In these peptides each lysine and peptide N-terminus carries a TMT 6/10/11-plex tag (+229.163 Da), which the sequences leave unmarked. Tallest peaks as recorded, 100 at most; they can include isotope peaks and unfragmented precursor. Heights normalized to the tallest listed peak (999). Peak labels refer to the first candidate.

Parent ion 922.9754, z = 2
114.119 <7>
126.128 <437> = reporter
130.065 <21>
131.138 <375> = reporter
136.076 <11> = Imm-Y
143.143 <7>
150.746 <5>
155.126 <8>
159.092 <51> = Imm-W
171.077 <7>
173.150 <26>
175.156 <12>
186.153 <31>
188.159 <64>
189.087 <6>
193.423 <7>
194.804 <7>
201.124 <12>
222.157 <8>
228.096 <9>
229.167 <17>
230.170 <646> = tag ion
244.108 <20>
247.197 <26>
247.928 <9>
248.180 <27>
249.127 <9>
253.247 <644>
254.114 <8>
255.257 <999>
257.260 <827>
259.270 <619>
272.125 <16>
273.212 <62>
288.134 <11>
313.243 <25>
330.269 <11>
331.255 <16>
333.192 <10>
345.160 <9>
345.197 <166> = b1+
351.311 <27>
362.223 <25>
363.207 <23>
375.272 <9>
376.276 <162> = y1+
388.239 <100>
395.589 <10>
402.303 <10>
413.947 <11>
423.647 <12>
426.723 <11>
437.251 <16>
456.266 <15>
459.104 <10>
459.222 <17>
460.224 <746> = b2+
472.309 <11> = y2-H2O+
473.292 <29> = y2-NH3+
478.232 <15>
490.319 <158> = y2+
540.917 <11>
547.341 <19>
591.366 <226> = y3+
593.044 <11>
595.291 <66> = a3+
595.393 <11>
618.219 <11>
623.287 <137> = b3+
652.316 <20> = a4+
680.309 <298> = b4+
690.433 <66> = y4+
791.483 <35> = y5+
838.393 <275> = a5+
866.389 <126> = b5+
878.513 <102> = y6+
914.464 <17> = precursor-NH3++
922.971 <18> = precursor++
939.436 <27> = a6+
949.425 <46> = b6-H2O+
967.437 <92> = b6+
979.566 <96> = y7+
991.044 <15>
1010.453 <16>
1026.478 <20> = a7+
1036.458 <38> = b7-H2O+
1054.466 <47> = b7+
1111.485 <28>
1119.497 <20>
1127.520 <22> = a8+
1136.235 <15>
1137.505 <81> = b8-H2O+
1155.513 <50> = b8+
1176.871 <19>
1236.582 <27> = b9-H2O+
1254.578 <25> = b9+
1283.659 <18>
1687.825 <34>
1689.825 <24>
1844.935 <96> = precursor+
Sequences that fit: {"DDYGWTSTVTNK": "firm, 99%"}
Modified residues: only the fixed ones
Molecular formula: C76[13C]8H127N17[15N]2O27
Monoisotopic mass: 1843.9358 Da
Mass error: +0.2 ppm
Explained intensity: 54%
Backbone bonds with an ion: 11 of 11
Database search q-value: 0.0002
Precursor neutral mass: 1843.936 Da

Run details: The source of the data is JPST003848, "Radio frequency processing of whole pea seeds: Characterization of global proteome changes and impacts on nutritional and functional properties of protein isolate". Sample from Lathyrus oleraceus subsp. oleraceus. Recorded for this sample: material: seed protein isolate. Proteolysis: trypsin. The mass spectrometer was Q Exactive.